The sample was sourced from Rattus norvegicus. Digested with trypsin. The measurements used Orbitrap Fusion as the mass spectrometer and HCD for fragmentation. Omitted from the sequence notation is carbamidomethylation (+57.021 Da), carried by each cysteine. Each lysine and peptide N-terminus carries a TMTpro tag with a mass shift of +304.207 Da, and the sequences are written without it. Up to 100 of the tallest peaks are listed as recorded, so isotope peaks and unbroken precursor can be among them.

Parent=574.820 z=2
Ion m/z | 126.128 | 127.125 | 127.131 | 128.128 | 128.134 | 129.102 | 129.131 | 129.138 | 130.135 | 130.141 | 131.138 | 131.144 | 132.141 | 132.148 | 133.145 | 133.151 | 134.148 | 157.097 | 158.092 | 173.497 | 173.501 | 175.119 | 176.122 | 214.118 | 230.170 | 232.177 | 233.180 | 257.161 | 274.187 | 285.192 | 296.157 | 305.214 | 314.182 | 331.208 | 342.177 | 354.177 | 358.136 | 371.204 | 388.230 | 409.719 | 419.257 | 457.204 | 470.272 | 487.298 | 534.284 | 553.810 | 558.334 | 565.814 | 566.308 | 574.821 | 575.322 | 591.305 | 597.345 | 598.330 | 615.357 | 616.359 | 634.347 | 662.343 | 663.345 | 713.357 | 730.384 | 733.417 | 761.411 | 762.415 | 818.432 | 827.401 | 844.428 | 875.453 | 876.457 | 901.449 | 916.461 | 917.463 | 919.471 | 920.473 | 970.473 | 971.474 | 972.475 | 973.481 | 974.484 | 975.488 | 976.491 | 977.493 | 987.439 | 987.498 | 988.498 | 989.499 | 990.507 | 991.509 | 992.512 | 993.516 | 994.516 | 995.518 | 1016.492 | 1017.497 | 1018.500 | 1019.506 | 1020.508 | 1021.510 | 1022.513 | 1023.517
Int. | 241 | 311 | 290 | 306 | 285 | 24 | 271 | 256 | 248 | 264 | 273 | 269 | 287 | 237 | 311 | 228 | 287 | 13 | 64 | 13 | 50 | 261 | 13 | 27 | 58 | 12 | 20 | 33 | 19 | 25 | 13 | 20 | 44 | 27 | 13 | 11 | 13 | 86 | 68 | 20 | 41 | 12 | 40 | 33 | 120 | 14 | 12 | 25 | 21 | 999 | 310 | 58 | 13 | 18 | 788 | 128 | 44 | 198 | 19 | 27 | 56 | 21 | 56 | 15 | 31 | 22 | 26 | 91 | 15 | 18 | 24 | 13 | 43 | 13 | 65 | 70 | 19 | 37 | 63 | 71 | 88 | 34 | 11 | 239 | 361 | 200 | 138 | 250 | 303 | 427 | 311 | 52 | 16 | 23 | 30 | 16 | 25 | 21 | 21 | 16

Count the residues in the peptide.
Its length is 9 residues.

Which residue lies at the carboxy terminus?
Arginine [R].

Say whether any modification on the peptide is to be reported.
None.

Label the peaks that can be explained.
y1 = 175.119; y2 = 274.187; y3 = 331.208; y4 = 388.230; y5 = 487.298; y6 = 558.334; y7 = 615.357; y8 = 730.384; b1 = 419.257; b2 = 534.284; b3 = 591.305; b4 = 662.343; b5 = 761.411; b6 = 818.432; b7 = 875.453; y1-NH3 = 158.092; y2-NH3 = 257.161; y3-NH3 = 314.182; y4-NH3 = 371.204; y5-NH3 = 470.272; y7-NH3 = 598.330; y8-NH3 = 713.357; a4 = 634.347; a5 = 733.417; precursor-H2O++ = 565.814; precursor-NH3++ = 566.308; precursor++ = 574.821; VG-CO internal = 129.102; VG internal = 157.097; VGG internal = 214.118; tag ion = 305.214; tag reporter = 126.128; tag reporter = 127.125; tag reporter = 127.131; tag reporter = 128.128; tag reporter = 128.134; tag reporter = 129.131; tag reporter = 129.138; tag reporter = 130.135; tag reporter = 130.141; tag reporter = 131.138; tag reporter = 131.144; tag reporter = 132.141; tag reporter = 132.148; tag reporter = 133.145; tag reporter = 133.151; tag reporter = 134.148; y1 iso1 = 176.122; precursor++ iso1 = 575.322; y7 iso1 = 616.359; b4 iso1 = 663.345; b5 iso1 = 762.415; b7 iso1 = 876.457

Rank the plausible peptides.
{"NDGAVGGVR": "99%"}